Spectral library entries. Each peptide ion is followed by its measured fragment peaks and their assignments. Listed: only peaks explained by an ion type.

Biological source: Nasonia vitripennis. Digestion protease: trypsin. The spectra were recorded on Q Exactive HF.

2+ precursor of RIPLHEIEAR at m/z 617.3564
86.097	70	imm L/I
157.108	26	y1-H2O
175.119	71	y1
246.156	100	y2
373.720	28	b6 2+
488.288	10	y4
494.785	12	b8 2+
608.845	54	p-NH3 2+
964.525	39	y8
988.549	47	b8
1077.598	21	y9
Estimated probability: 0.99

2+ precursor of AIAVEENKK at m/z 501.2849
72.081	7	imm V
84.081	22	imm K-NH3
86.097	43	imm L/I
102.055	3	imm E
129.102	31	y1-H2O
130.086	5	y1-NH3
143.117	9	int AV-CO
147.112	11	y1
157.134	100	a2
171.114	3	int AV
185.128	46	b2
243.147	2	int NK
256.165	15	b3
389.251	3	y3
409.225	16	y7 2+
465.766	3	y8 2+
518.293	5	y4
647.333	17	y5
746.401	10	y6
817.446	40	y7
Estimated probability: 0.99

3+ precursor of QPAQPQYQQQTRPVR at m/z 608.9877
136.075	5	imm Y
158.092	1	y1-NH3
175.119	19	y1
200.103	13	int AQ
208.108	11	b2-H2O
209.091	6	b2-NH3
226.118	4	b2
279.145	1	b3-H2O
297.155	14	b3
371.237	3	y3
407.203	3	b4-H2O
408.188	3	b4-NH3
506.785	4	y8 2+
588.316	12	y9 2+
602.982	71	p-H2O 3+
632.311	2	b6-H2O
643.832	2	y10-NH3 2+
652.345	6	y10 2+
692.359	7	y11-NH3 2+
700.872	100	y11 2+
756.388	6	y12-NH3 2+
764.901	4	y12 2+
791.903	2	y13-NH3 2+
792.400	2	y13-NH3 2+ 13C
800.420	21	y13 2+
816.912	3	b14-H2O 2+
1158.609	1	y9-NH3
Estimated probability: 0.99

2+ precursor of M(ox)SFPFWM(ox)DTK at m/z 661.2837
120.081	53	imm F
129.102	9	y1-H2O
130.086	6	y1-NH3
147.112	9	y1
159.091	2	imm W
171.076	15	b2-CH4SO
207.080	24	a2
217.063	9	b2-H2O
217.133	8	int FP-CO
230.149	2	y2-H2O
235.074	81	b2
245.127	8	int FP
248.160	21	y2
318.144	30	b3-CH4SO
334.121	7	int WM(ox)
354.149	2	a3
363.186	7	y3
364.132	14	b3-H2O
382.142	62	b3
431.208	5	int PFW
438.716	2	y7-CH4SO 2+
446.223	8	y4-CH4SO
449.150	2	int WM(ox)D
470.714	15	y7 2+
510.225	15	y4
544.252	2	y8 2+
632.303	11	y5-CH4SO
693.271	15	int PFWM(ox)D
696.303	21	y5
779.372	8	y6-CH4SO
843.369	13	y6
876.423	72	y7-CH4SO
922.410	6	y7-H2O
940.422	100	y7
1023.495	12	y8-CH4SO
1087.488	13	y8
1110.526	2	y9-CH4SO
1174.515	5	y9
Estimated probability: 0.99

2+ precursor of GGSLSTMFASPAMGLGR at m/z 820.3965
120.081	42	imm F
175.119	30	y1
202.082	18	b3
228.135	6	int GLG
232.140	10	y2
287.171	10	a4
297.156	10	b4-H2O
315.165	10	b4
384.186	7	b5-H2O
402.247	16	y4
533.281	7	y5
616.279	6	b7-H2O
701.376	60	y7
788.408	64	y8
859.445	70	y9
1006.513	100	y10
1137.553	50	y11
1238.602	32	y12
1325.634	32	y13
Estimated probability: 0.99